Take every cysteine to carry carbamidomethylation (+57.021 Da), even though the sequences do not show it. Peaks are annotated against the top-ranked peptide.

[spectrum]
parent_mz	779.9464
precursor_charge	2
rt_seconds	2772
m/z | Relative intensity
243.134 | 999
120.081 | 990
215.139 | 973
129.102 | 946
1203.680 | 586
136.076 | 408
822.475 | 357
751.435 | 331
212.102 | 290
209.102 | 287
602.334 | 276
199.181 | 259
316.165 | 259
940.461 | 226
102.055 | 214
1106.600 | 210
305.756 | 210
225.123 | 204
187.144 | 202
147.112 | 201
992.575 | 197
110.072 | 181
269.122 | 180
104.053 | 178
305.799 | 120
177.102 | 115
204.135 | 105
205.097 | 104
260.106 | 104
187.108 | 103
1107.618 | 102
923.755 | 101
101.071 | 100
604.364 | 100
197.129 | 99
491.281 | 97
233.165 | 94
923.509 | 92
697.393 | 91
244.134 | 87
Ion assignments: 147.11 -> y1 +K, 491.28 -> y5, 604.36 -> y6 +I, 751.44 -> y7 +F, 822.48 -> y8 +A, 992.58 -> y10 +GL, 1203.68 -> y12 +PN, 602.33 -> y12²⁺, 243.13 -> b2 +EI, 129.10 -> y1-H2O, 225.12 -> b2-H2O, 102.06 -> a1, 215.14 -> a2, 212.10 -> internal PN, 269.12 -> internal PNG, 120.08 -> immonium F
Candidate peptides:
1. EILPNGLAFISSGLK 99%
Modified residues: none; Theoretical neutral mass: 1557.8766 Da; Error: +1.0 ppm; Cleavages seen: 8 of 14; Order not shown by the fragments: E1-I2, P4-N5, G6-L7, S11-L14

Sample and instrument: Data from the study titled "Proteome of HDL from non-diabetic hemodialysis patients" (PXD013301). The sample was obtained from Homo sapiens. Experimental condition: material: HDL from plasma; clinical group: healthy control (potential kidney donor). Digestion: trypsin. Tandem mass spectra were obtained on Q Exactive.